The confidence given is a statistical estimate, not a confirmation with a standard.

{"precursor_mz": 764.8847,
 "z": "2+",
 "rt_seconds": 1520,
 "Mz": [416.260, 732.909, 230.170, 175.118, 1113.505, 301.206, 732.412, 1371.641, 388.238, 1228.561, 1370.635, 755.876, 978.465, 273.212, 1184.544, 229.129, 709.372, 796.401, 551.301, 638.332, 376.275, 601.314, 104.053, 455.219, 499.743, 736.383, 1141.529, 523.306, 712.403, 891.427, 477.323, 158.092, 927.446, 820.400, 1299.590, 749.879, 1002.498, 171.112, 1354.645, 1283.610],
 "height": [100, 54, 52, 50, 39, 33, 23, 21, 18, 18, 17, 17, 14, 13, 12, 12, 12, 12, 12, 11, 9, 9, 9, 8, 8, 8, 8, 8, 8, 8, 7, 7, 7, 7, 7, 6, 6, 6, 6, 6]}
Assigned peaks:
* 104.053 = imm M
* 158.092 = y1-17
* 171.112 = int. AV
* 175.118 = y1
* 229.129 = y2-17
* 230.170 = cleaved tag
* 273.212 = a1
* 301.206 = b1
* 388.238 = b2
* 416.260 = y4
* 523.306 = a3
* 551.301 = b3
* 638.332 = b4
* 709.372 = b5
* 755.876 = precursor-18^2
* 796.401 = b6
* 820.400 = y8
* 891.427 = y9
* 927.446 = b7
* 978.465 = y10
* 1113.505 = b9
* 1141.529 = y11
* 1184.544 = b10
* 1228.561 = y12
* 1283.610 = b11
* 1354.645 = b12
Best hit: [TMT6plex]-ASYSASMADAVAR [confident]
PTMs: a TMT 6/10/11-plex tag on the N-terminus
Molecular formula: C61[13C]4H106N17[15N]O22S
Calculated mass: 1527.7554 Da
Precursor mass error: -0.4 ppm
Share of listed intensity explained: 72%
Backbone bonds with an ion: 11 of 12
From protein: Glycine betaine/L-proline ABC transporter substrate-binding protein ProX (proX, A0A6P1ZF96)
Protein positions: 188-200
Measured neutral mass: 1527.755 Da
Order not shown by the fragments: A8-D9

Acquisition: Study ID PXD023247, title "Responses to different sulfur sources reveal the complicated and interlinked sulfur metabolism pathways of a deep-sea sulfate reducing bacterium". Origin (species): Oceanidesulfovibrio marinus. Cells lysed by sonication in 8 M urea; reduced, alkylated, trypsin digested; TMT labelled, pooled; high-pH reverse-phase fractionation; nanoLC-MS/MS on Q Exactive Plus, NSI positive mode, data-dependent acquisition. Protein cleavage by trypsin. The measurements used Q Exactive Plus as the mass spectrometer and HCD for fragmentation.